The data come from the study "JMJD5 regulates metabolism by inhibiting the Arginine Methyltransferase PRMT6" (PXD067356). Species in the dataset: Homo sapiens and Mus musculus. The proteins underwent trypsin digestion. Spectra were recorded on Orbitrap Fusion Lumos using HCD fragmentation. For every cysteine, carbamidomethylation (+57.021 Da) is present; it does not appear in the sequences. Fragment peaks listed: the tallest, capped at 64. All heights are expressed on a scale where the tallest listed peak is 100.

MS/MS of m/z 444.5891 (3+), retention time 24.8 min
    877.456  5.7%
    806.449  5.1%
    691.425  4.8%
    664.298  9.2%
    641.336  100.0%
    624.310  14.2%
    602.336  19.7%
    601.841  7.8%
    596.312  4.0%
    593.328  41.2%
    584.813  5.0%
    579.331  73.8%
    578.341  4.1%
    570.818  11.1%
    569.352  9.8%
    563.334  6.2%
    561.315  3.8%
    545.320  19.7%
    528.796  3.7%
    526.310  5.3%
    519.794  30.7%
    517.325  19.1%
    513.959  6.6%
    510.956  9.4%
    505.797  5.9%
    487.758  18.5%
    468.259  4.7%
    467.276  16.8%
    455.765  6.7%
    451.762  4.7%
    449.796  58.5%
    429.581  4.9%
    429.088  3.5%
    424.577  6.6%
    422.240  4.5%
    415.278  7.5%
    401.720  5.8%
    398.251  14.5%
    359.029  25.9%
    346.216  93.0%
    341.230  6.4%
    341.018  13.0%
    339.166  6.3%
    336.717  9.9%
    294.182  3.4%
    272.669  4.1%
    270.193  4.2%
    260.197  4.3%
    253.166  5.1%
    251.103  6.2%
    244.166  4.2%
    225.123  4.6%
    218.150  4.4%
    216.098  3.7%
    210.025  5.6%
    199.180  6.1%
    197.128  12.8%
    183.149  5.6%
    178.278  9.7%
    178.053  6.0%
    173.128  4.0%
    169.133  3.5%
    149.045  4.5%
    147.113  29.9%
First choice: RIAGQDLRAGFK (confident, 99%)
Modified residues: none; Monoisotopic mass: 1330.7470 Da; Mass error: -1.1 ppm; Intensity explained: 55%; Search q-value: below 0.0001; Source protein: Leucine-rich repeat-containing protein 40 (LRRC40, Q9H9A6); Position in protein: 6-17; Species: Homo sapiens; Order not shown by the fragments: R1-I2, A9-G10
Ion assignments:
b6: 641.336
y6^2: 346.216
y11-H2O^2: 579.331
b11^2: 593.328
b10^2: 519.794
y1: 147.113
y9-NH3^2: 487.758
b4: 398.251
b6-NH3: 624.310
b8^2: 455.765
b3: 341.230
b5: 526.310
y7: 806.449
b2-NH3: 253.166
b11-NH3^2: 584.813
y6: 691.425
y4: 422.240
b2: 270.193
y5: 578.341
y5-NH3: 561.315
y2: 294.182